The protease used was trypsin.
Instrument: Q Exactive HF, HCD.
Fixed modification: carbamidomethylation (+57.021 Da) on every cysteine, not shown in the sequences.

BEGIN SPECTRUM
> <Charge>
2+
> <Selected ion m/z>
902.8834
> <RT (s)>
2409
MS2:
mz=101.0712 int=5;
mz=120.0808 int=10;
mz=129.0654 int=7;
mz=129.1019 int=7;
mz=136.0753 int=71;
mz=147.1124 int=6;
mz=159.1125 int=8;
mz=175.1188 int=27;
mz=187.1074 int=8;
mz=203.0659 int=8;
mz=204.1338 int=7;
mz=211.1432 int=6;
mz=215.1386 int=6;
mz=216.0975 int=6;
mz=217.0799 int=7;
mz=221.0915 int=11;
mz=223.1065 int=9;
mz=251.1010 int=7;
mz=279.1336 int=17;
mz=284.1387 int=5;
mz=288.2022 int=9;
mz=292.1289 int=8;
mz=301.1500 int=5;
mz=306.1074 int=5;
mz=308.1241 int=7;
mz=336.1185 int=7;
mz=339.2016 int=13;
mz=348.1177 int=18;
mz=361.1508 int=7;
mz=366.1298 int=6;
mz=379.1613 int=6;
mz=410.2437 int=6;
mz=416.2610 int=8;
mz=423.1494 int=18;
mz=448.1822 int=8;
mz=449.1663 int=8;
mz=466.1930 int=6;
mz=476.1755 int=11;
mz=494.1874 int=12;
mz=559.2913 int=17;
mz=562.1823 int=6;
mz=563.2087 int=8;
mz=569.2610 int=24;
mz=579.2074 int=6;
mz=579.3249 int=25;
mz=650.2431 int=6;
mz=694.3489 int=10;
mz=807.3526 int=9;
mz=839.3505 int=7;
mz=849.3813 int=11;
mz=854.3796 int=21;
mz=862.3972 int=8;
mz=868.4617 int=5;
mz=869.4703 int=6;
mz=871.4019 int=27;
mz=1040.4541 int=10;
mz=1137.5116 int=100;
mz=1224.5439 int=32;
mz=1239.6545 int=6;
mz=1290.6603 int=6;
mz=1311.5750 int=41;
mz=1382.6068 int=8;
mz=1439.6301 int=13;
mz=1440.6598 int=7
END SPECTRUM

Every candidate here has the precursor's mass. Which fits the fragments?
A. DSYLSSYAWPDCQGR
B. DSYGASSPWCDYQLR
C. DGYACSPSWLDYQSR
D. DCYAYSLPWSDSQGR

DSYGASSPWCDYQLR (B).

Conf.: 99%
Fragment matches: 101.0712 -> imm Q | 129.0654 -> int GA | 136.0753 -> imm Y | 175.1188 -> y1 | 203.0659 -> b2 | 216.0975 -> int GAS | 221.0915 -> int YG | 223.1065 -> int SY-CO | 251.1010 -> int SY | 284.1387 -> int PW | 288.2022 -> y2 | 292.1289 -> int YQ | 308.1241 -> int SYG | 348.1177 -> b3-H2O | 366.1298 -> b3 | 379.1613 -> int SYGA | 416.2610 -> y3 | 423.1494 -> b4 | 466.1930 -> a5 | 476.1755 -> b5-H2O | 494.1874 -> b5 | 563.2087 -> b6-H2O | 569.2610 -> y8²⁺ | 579.3249 -> y4 | 650.2431 -> b7-H2O | 694.3489 -> y5 | 854.3796 -> y6 | 1040.4541 -> y7 | 1137.5116 -> y8 | 1224.5439 -> y9 | 1311.5750 -> y10 | 1382.6068 -> y11 | 1439.6301 -> y12